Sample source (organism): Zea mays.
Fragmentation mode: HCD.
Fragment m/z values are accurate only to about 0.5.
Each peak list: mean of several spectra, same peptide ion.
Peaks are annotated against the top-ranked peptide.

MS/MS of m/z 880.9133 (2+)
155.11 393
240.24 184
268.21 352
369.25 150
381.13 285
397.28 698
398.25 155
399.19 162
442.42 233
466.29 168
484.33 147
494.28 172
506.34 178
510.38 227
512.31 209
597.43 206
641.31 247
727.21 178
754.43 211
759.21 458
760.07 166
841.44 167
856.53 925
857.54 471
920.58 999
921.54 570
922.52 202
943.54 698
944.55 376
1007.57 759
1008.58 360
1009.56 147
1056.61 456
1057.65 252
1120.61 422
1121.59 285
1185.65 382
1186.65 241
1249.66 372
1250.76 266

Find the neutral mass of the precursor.
1759.812 Da = 2 × (m/z − 1.00728).

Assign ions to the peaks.
y4 (506.34), y8 (920.58), y9 +S (1007.57), y10 +L (1120.61), y11 +E (1249.66), y14²⁺ +PGL (759.21), b4 (399.19), b5 +L (512.31), b6 +E (641.31), b7 +L (754.43), b8 +S (841.44), b10 +PA (1009.56), b4-H2O (381.13), b5-H2O (494.28), a5 (484.33), y8 isotope (921.54), y9 isotope (1008.58), y10 isotope (1121.59), y11 isotope (1250.76)

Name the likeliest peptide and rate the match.
EDPGLELSPAMDALM(+15.99)R (highly likely, 85%) or EDPGLELSPAM(+15.99)DALMR (less likely, 10%)

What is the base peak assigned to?
The ion observed at m/z 920.58 is y8. It represents the last 8 residues (PAMDALMR), charge 1+.

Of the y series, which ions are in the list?
y4, y8, y9, y10, y11 and y14.

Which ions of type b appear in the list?
b4, b5, b6, b7, b8 and b10.